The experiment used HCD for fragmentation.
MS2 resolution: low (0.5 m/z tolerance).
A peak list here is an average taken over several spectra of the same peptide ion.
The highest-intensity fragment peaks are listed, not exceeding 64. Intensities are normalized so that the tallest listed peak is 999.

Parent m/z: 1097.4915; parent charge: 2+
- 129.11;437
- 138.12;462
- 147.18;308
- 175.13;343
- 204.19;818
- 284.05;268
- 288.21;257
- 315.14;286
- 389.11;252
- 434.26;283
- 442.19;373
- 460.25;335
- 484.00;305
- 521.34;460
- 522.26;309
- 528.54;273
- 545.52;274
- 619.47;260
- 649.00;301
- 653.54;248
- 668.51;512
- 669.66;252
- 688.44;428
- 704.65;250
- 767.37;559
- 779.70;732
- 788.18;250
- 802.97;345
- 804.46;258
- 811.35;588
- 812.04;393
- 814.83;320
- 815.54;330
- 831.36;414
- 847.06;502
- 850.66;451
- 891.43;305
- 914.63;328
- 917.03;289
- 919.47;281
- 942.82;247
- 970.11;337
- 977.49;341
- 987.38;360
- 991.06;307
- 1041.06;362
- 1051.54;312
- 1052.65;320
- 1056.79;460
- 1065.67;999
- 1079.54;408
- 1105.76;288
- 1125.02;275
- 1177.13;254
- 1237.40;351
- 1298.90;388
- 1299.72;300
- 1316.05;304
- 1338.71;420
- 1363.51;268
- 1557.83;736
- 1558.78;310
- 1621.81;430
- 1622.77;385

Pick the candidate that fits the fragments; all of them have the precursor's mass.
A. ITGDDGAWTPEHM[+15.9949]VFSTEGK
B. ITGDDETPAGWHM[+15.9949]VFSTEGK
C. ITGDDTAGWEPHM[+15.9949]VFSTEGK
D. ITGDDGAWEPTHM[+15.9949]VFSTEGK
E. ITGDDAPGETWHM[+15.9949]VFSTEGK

Answer: E
Tally of matched b and y ions: 11 for A, 12 for B, 11 for C, 10 for D and 15 for E.

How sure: 0.99
Fragment assignments: 204.19 (y(2)) | 811.35 (y(14)++) | 767.37 (y(7)) | 668.51 (y(6)) | 847.06 (y(15)++) | 521.34 (y(5)) | 129.11 (y(1)-H2O) | 1621.81 (y(14)) | 1338.71 (y(11)) | 1622.77 (y(14) 13C) | 1041.06 (y(19)++) | 914.63 (y(8)) | 1051.54 (y(9)) | 147.18 (y(1)) | 315.14 (y(3)-H2O) | 434.26 (y(4)) | 619.47 (y(10)++) | 669.66 (y(6) 13C)